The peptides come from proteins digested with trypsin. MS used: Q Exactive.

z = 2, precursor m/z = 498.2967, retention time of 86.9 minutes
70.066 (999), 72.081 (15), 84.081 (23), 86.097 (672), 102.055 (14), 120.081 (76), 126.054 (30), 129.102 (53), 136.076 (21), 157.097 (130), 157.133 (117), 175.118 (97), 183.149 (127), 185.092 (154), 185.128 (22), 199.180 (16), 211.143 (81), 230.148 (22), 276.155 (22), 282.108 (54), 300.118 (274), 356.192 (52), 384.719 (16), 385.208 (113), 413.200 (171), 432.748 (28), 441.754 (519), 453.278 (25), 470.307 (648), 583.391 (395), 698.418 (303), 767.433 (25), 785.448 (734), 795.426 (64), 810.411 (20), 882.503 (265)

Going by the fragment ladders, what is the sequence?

Neutral precursor mass: 994.579 Da, from m/z 498.2967 at charge 2+.

Take water plus a proton (19.018) as the start and read the y series from the C-terminus:
y1 175.118: +156.100 = R
y? 470.307: +295.189 = a gap, left open
y? 583.391: +113.084 = L/I
y? 698.418: +115.027 = D
y? 785.448: +87.030 = S
y? 882.503: +97.055 = P
The last y ion falls 113.08 short of MH+, which corresponds to L/I

For the b series, read from the N-terminus and start from a proton (1.007):
b2 211.143: +210.136 = possibly L/I + P (order not shown)
b4 413.200: +202.057 = possibly D + S (order not shown)

These singly charged ions give only part of the sequence: LPSDL[gap 295.189]R. L is written for L/I.

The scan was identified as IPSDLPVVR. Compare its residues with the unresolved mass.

295.189: PVV, 295.190 by calculation
Total: 994.581 Da calculated, 994.579 Da from the precursor.

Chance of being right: 99%
Explained peaks:
70.066  Imm-P
785.448  y7+
86.097  Imm-L/I
470.307  y4+
441.754  y8++
583.391  y5+
698.418  y6+
300.118  internal PSD
882.503  y8+
413.200  b4+
185.092  internal PS
157.097  internal PS-CO
183.149  a2+
385.208  a4+
175.118  y1+
211.143  b2+
282.108  internal PSD-H2O
432.748  y8-H2O++
767.433  y7-H2O+
453.278  y4-NH3+
384.719  y7-NH3++
72.081  Imm-V